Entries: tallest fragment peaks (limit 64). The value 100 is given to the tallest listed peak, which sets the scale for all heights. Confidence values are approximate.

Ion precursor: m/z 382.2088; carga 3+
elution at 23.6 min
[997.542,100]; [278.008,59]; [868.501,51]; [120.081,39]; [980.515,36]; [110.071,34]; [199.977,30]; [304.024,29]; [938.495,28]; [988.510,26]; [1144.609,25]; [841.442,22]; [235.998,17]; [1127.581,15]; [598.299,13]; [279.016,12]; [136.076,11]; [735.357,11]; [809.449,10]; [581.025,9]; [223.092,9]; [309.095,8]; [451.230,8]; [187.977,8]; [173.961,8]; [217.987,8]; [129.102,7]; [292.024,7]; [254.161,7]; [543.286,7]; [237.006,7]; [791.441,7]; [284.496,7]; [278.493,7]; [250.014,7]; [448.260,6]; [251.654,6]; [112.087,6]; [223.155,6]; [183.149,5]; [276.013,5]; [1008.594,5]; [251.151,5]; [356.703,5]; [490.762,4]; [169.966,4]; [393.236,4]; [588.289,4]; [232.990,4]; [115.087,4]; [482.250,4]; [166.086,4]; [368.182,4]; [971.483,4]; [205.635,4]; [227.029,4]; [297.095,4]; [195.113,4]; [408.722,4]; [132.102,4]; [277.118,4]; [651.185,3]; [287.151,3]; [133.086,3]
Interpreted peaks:
166.09  y(1)
451.23  y(3)
598.30  y(4)
735.36  y(5)
368.18  y(5)^2
988.51  y(7)
254.16  b(2)
205.64  b(3)^2
277.12  y(2)-H2O
971.48  y(7)-NH3
393.24  b(3)-NH3
1144.61  parent
110.07  immonium H
112.09  immonium R-NH3
120.08  immonium F
First choice: RPRHFREF (99%)
Modifications: none
Chemical formula: C52H77N19O11
Calculated monoisotopic mass: 1143.6050 Da
Explained intensity: 24%
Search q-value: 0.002
Protein: Nuclear pore complex protein Nup160 (NUP160, Q12769)
Position in protein: 55-62
Precursor neutral mass: 1143.605 Da
Residues whose order the peaks leave open: R6-E7

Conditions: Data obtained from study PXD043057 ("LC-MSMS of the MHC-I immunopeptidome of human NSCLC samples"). This one is from Homo sapiens. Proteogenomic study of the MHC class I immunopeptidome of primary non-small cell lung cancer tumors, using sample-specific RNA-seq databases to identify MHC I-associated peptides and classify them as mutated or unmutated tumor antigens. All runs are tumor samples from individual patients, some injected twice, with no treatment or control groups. Conditions of this sample: material: lung tumor tissue; clinical group: non-small cell lung carcinoma; extract: MHC class I immunoprecipitation (W6/32), eluted peptides. Proteolytic digestion was not part of the sample preparation. Acquisition instrument: orbitrap.